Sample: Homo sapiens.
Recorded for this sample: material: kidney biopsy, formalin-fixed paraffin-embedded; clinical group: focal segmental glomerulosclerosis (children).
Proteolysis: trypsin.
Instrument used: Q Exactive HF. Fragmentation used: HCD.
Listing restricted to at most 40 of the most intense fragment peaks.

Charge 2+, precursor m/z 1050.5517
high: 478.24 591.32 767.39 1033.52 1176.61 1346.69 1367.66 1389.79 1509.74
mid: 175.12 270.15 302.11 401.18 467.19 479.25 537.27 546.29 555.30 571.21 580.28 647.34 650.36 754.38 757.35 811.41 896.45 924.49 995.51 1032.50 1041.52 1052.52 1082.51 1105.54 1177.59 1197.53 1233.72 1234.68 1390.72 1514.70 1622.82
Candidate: (+27.99)-AGIAHLYGIAGSTNVTGDQVK
Estimated probability: 30%
Alternatives: something unlisted (prob. 70%)
Peak annotations: 270.15 (b3), 478.24 (b5), 546.29 (y5), 580.28 (y12-NH3^2+), 591.32 (b6), 647.34 (y6), 754.38 (b7), 811.41 (b8), 924.49 (b9), 1041.52 (prec-H2O^2+), 1105.54 (y11), 1346.69 (y14), 1509.74 (y15), 1622.82 (y16)